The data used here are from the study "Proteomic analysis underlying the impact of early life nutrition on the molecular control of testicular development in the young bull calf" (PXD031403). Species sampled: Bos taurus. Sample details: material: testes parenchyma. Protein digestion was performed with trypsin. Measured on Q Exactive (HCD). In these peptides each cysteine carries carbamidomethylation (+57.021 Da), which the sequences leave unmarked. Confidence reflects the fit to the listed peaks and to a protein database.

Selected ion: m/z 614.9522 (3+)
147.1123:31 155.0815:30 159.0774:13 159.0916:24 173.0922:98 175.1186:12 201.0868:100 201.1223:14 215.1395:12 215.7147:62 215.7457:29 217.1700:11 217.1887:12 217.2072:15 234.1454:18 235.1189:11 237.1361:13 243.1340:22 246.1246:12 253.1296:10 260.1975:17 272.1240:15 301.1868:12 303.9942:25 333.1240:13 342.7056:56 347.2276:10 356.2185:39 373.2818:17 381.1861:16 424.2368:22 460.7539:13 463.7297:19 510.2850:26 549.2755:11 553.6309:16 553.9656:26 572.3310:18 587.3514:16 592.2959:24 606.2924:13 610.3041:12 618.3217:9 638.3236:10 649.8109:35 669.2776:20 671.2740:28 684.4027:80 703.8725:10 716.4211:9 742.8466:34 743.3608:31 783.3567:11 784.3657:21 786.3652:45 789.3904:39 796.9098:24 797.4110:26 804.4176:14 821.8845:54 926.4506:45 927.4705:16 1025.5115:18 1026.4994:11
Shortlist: {"AEASWDSAVHGCPQLSK": "firm"}
Molecular formula: C78H119N23O27S; Calculated monoisotopic mass: 1841.8366 Da; Precursor error: -1.0 ppm; Bond coverage: 11 of 16; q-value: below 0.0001; Species: Bos taurus; Neutral mass: 1841.835 Da
Ions assigned: 147.11 -> y1, 234.15 -> y2, 347.23 -> y3, 789.39 -> y7, 926.45 -> y8, 463.73 -> y8²⁺, 1025.51 -> y9, 592.30 -> y11²⁺, 649.81 -> y12²⁺, 742.85 -> y13²⁺, 786.37 -> y14²⁺, 821.88 -> y15²⁺, 201.09 -> b2, 272.12 -> b3, 173.09 -> a2, 159.09 -> W immonium